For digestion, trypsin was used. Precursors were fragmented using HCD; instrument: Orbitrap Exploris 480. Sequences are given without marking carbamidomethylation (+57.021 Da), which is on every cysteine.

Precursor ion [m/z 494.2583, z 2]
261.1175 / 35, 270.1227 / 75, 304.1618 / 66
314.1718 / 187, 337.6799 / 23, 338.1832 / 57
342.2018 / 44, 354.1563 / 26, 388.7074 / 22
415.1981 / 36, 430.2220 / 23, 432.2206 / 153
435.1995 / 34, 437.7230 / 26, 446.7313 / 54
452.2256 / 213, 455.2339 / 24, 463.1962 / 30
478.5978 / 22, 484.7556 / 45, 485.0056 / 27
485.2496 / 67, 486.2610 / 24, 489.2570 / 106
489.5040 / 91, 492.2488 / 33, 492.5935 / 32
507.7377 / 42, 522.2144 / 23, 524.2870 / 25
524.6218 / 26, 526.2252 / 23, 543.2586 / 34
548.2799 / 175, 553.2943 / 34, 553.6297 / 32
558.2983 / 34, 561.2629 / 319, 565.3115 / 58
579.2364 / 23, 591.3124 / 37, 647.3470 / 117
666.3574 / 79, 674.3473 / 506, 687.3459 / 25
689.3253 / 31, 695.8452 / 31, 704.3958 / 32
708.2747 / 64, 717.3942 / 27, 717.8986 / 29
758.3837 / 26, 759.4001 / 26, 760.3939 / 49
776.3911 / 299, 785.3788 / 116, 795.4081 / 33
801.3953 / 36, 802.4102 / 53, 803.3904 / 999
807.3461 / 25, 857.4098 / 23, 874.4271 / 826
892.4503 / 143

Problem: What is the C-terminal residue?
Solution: R (arginine).

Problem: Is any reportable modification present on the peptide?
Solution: No reportable modification.

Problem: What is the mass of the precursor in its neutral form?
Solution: From (m/z − 1.00728) × 2 we get 986.502 Da.

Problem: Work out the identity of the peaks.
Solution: 304.1618 is y2 +ER | 432.2206 is y3 +Q | 561.2629 is y4 +E | 674.3473 is y5 +L | 337.6799 is y5(2+) | 803.3904 is y6 +E | 874.4271 is y7 +A | 314.1718 is b3 +IAE | 415.1981 is y3-17 | 543.2586 is y4-18 | 785.3788 is y6-18 | 485.2496 is precursor-18(2+)

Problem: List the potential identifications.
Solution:
  IAELEQER	0.99
Probable second peptide in the scan: QWSHGEVKKPETINYR [z=4] - 338.1832 is y2 | 452.2256 is y3 | 565.3115 is y4 | 666.3574 is y5 | 892.4503 is y7